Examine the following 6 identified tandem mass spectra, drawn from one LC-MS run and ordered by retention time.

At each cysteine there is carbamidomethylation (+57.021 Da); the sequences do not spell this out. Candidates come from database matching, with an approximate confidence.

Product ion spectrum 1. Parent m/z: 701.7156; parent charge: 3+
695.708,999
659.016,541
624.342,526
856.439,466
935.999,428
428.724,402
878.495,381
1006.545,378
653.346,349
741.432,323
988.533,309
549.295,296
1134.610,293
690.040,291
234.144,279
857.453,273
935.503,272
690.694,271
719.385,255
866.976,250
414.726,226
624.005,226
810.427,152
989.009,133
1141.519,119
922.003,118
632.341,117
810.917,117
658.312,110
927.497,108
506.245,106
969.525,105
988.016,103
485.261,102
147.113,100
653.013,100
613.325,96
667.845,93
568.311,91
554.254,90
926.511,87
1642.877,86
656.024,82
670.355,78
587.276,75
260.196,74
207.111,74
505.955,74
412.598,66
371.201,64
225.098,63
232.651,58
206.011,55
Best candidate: SFRQLSHLQQHTRIHSK [0.99]
Mods: none; Formula: C91H147N33O25; Theoretical neutral mass: 2102.1246 Da; Taxon: Homo sapiens
Fragment annotation: y_1 (147.113) | a_2 (207.111) | SH internal (225.098) | y_2 (234.144) | y_3 (371.201) | b_7++ (428.724) | b_8++ (485.261) | b_9++ (549.295) | b_10++ (613.325) | y_10++ (624.342) | b_5 (632.341) | precursor-H2O+++ (695.708) | b_6 (719.385) | y_6 (741.432) | b_13++ (810.427) | b_7 (856.439) | b_14++ (866.976) | y_7 (878.495) | b_15-H2O++ (926.511) | b_15++ (935.503) | b_15++ isotope (935.999) | b_8 (969.525) | y_8-H2O (988.533) | y_8 (1006.545) | y_9 (1134.610)

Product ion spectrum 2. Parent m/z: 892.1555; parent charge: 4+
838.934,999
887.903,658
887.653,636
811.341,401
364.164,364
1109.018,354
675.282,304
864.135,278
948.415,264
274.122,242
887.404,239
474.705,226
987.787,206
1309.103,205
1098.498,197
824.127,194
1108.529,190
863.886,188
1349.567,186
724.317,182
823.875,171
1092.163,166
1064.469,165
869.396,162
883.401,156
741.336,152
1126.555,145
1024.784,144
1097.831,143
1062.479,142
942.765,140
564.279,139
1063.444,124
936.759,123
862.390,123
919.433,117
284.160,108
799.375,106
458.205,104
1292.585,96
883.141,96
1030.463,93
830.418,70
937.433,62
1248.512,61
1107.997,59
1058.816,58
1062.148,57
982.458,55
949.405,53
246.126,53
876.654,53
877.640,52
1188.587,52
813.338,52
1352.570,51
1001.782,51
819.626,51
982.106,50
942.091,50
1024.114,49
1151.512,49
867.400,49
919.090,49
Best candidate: ICTTQHQLTMHIRQHNTDTGGADHSCSICGK via the M+1 peak [0.85]
Mods: only the fixed ones; Formula: C142H230N50O50S4; Theoretical neutral mass: 3563.5875 Da; Taxon: Homo sapiens
Fragment annotation: a_2 (246.126) | b_2 (274.122) | y_3 (364.164) | b_4-H2O (458.205) | y_8++ (474.705) | y_5 (564.279) | y_13++ (675.282) | y_6 (724.317) | b_6 (741.336) | y_7 (811.341) | b_7 (869.396) | precursor-H2O++++ (887.404) | precursor-NH3++++ (887.653) | precursor-NH3++++ isotope (887.903) | y_25+++ (942.091) | y_8 (948.415) | b_8 (982.458) | y_26+++ (987.787) | y_27+++ (1030.463) | y_9 (1063.444) | y_29+++ (1097.831) | y_20-H2O++ (1098.498) | b_18++ (1108.529) | y_12 (1248.512) | b_23++ (1309.103) | y_13 (1349.567)

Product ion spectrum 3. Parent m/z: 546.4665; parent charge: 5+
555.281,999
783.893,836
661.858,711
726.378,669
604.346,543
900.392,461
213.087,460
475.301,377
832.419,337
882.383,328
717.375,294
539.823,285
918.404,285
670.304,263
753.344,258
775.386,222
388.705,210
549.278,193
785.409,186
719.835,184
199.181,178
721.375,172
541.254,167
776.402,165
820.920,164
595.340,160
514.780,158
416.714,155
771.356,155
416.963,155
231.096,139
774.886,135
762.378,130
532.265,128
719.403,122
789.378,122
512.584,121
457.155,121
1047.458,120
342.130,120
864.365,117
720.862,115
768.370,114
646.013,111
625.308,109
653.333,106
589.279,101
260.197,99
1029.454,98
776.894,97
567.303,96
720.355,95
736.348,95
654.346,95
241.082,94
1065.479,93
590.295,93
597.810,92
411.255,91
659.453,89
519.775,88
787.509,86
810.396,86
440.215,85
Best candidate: EEAKTETEFPDEDEETRLYRLK [0.90]
Mods: none; Formula: C117H182N30O45; Theoretical neutral mass: 2727.2875 Da; Taxon: Homo sapiens
Fragment annotation: PD internal (213.087) | a_2 (231.096) | b_2-H2O (241.082) | y_2 (260.197) | PDE internal (342.130) | b_4-H2O (440.215) | PDED internal (457.155) | y_7++ (475.301) | y_8++ (539.823) | y_13+++ (555.281) | y_9-H2O++ (595.340) | y_9++ (604.346) | y_10++ (661.858) | b_6-H2O (670.304) | y_11-H2O++ (717.375) | y_11++ (726.378) | b_7-H2O (771.356) | y_12-H2O++ (774.886) | y_12-NH3++ (775.386) | y_12++ (783.893) | y_13++ (832.419) | b_8-H2O (900.392) | b_8 (918.404) | b_9-H2O (1047.458) | b_9 (1065.479)

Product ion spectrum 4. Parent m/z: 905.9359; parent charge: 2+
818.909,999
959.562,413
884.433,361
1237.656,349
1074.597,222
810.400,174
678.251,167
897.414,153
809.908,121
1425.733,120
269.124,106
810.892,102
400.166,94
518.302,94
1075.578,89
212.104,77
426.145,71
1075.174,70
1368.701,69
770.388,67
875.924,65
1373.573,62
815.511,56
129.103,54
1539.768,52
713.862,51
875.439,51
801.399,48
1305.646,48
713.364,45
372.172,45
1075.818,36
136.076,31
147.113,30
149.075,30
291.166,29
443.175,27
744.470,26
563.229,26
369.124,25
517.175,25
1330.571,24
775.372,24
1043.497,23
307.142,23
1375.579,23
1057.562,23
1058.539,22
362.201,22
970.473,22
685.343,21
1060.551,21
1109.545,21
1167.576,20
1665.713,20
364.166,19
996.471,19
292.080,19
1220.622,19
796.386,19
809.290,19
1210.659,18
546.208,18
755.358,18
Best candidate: [Carbamyl]-MPNGMYDGSALIRASGK [0.99]
Mods: carbamylation on the N-terminus; Formula: C75H123N23O25S2; Theoretical neutral mass: 1809.8502 Da; Taxon: Homo sapiens
Fragment annotation: y_1-H2O (129.103) | imm. Y (136.076) | y_1 (147.113) | PN internal (212.104) | PNG internal (269.124) | y_3 (291.166) | y_4 (362.201) | b_3-NH3 (369.124) | PNGM internal (400.166) | b_4-NH3 (426.145) | b_4 (443.175) | y_5 (518.302) | PNGMY internal (563.229) | y_14++ (713.364) | y_14++ isotope (713.862) | y_7 (744.470) | y_15++ (770.388) | y_16-H2O++ (809.908) | y_16-NH3++ (810.400) | y_8 (815.511) | y_16++ (818.909) | precursor-NH3++ (897.414) | y_10 (959.562) | y_11-NH3 (1057.562) | y_11 (1074.597) | y_12-NH3 (1220.622) | y_12 (1237.656) | y_13 (1368.701) | y_14 (1425.733) | y_15 (1539.768)

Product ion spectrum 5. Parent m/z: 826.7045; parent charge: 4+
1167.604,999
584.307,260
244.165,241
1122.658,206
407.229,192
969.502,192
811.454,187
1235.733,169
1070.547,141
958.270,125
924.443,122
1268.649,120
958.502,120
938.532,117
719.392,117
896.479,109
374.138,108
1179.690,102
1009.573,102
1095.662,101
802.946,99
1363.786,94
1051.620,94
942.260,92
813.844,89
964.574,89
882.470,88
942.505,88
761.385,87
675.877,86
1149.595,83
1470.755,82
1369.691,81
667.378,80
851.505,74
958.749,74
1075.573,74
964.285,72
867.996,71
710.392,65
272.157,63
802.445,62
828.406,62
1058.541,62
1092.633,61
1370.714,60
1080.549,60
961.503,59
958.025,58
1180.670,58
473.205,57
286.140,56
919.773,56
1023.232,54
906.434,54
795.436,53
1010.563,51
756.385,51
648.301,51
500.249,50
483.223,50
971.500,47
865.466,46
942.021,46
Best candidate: LASPELERLIIQSNGLVTTTPTSSQFLYPK [0.99]
Mods: none; Formula: C149H243N37O47; Theoretical neutral mass: 3302.7762 Da; Taxon: Homo sapiens
Fragment annotation: y_2 (244.165) | b_3 (272.157) | PTS internal (286.140) | y_3 (407.229) | y_10++ (584.307) | PTSSQF internal (648.301) | y_5 (667.378) | y_6 (795.436) | b_15-H2O++ (802.445) | b_15-NH3++ (802.946) | b_15++ (811.454) | b_16++ (867.996) | y_7 (882.470) | b_8 (896.479) | y_8 (969.502) | b_9 (1009.573) | y_9 (1070.547) | b_10 (1122.658) | y_10-H2O (1149.595) | y_10 (1167.604) | b_11 (1235.733) | y_11 (1268.649) | b_12 (1363.786) | y_12 (1369.691) | y_13 (1470.755)

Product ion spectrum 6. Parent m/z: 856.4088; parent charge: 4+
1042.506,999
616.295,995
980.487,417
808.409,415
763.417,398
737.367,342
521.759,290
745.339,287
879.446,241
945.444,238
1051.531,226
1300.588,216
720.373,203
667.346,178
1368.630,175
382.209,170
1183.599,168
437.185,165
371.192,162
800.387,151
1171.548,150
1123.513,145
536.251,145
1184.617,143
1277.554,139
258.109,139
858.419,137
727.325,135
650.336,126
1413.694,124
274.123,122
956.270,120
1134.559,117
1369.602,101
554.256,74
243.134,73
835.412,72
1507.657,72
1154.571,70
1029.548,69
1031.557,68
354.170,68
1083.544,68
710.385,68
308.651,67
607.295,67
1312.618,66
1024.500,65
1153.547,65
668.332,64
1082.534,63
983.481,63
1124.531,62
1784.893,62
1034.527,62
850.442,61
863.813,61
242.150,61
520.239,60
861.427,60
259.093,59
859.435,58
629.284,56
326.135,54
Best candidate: ETINNLDTSSSDFTILQEIEEPSLEPENEK via the M+1 peak [0.90]
Mods: none; Formula: C145H229N35O60; Theoretical neutral mass: 3420.5944 Da; Taxon: Homo sapiens
Fragment annotation: LQ internal (242.150) | EI internal (243.134) | QE internal (258.109) | EE internal (259.093) | y_5++ (308.651) | LQE internal (371.192) | y_9++ (521.759) | b_5-H2O (554.256) | y_5 (616.295) | b_6-H2O (667.346) | b_6-NH3 (668.332) | y_6-H2O (727.325) | y_6 (745.339) | b_7 (800.387) | y_7 (858.419) | y_8 (945.444) | y_9-H2O (1024.500) | y_9 (1042.506) | y_10-H2O (1153.547) | y_10 (1171.548) | b_12 (1277.554) | y_11 (1300.588) | y_12 (1413.694) | b_14-H2O (1507.657)

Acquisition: Source species: Homo sapiens. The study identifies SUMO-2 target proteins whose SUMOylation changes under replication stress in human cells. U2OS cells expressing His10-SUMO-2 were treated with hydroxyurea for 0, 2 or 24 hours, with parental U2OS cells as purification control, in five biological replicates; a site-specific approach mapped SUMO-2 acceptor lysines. Recorded for this sample: strain: U2OS; treatment: hydroxyurea; time: 24 h; extract: His10-SUMO-2 conjugate purification (denaturing). Digestion protease: trypsin. Fragmentation was carried out by HCD.